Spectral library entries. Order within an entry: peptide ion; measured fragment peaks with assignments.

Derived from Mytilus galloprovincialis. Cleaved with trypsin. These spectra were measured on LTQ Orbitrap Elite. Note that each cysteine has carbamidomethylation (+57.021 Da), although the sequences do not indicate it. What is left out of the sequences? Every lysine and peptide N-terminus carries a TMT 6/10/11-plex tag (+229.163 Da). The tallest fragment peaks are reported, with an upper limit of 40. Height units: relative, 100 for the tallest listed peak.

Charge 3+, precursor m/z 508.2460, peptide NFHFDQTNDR
101.071	7	immonium Q
102.055	9	?
110.071	100	immonium H
120.081	62	immonium F
158.093	10	y_1-NH3
175.119	53	y_1
188.160	7	?
230.170	54	whole tag
247.197	7	?
251.248	59	?
253.255	7	?
257.256	74	?
259.262	8	?
259.275	67	?
273.176	54	?
344.214	50	b_1
376.277	15	?
429.091	8	?
463.287	37	a_2
472.300	7	?
491.281	52	b_2
492.268	12	?
505.238	7	y_4
600.350	8	a_3
616.271	8	y_5-NH3
628.342	8	b_3
633.296	11	y_5
650.336	7	?
748.322	21	y_6
857.487	11	?
858.490	26	?
861.490	15	?
894.404	10	?
895.391	19	y_7
1029.160	8	?
1112.711	7	?
1271.350	7	?
1285.787	7	?
1360.680	7	?
1403.066	8	?
How sure: almost certain

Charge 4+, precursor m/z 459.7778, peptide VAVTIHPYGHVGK
110.071	100	immonium H
167.092	9	internal-GH-CO
195.087	7	internal-GH
230.170	30	whole tag
233.128	10	?
251.247	38	?
257.255	45	?
259.262	4	?
259.274	48	?
301.244	6	a_1
318.145	5	internal-PYG
329.238	12	b_1
376.275	11	y_1
379.377	4	?
400.275	22	b_2
427.208	10	?
433.296	75	y_2
444.316	25	?
455.204	11	internal-HPYG
469.229	5	?
471.348	6	a_3
499.343	30	b_3
532.365	33	y_3
556.363	5	?
572.394	5	a_4
576.392	6	?
582.381	14	b_4-H2O
600.391	51	b_4
685.478	8	a_5
689.477	7	?
695.463	10	b_5-H2O
713.475	28	b_5
726.443	9	y_5
760.508	14	?
761.511	49	?
764.520	18	?
850.537	6	b_6
889.509	6	y_6
918.636	55	?
986.554	4	y_7
How sure: almost certain